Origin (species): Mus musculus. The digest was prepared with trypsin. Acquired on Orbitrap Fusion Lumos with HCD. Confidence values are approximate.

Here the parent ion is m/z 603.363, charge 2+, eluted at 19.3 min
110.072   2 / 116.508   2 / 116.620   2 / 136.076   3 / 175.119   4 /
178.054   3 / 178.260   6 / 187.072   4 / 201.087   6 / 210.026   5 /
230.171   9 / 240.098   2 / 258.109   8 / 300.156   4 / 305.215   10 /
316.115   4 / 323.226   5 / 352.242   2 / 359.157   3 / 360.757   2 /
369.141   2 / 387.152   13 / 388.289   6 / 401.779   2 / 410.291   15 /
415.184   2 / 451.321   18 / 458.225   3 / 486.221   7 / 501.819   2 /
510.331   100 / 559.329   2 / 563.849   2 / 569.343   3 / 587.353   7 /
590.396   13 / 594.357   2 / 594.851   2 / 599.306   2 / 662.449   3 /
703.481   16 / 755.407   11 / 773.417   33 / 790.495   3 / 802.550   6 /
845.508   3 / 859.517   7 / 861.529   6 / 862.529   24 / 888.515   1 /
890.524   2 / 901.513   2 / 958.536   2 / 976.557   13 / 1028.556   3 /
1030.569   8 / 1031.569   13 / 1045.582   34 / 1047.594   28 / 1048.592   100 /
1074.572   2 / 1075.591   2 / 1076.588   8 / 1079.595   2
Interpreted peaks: 451.32 y(1)+ +K[TMTpro]; 410.29 y(4)++ +VLR; 510.33 y(6)++ +AE; 187.07 b(2)+ +AD; 258.11 b(3)+ +A; 387.15 b(4)+ +E; 486.22 b(5)+ +V; 599.31 b(6)+ +L; 755.41 b(7)+ +R; 590.40 y(2)-NH3+; 703.48 y(3)-NH3+; 802.55 y(4)-NH3+; 401.78 y(4)-NH3++; 501.82 y(6)-NH3++; 559.33 y(7)-NH3++; 240.10 b(3)-H2O+; 369.14 b(4)-H2O+; 359.16 a(4)+; 458.23 a(5)+; 594.36 precursor-H2O++; 594.85 precursor-NH3++; 300.16 int AEV; 316.12 int DAE; 415.18 int DAEV; 305.22 whole tag
Peptide: ADAEVLRK[TMTpro] (98%)
Modifications: a TMTpro tag on K8
Elemental formula: C46[13C]7H93N13[15N]2O16
Calculated mass: 1204.7100 Da
Matched intensity: 41%
From protein: Annexin A5 (Anxa5, P48036)
Stretches of unproven order: A1-D2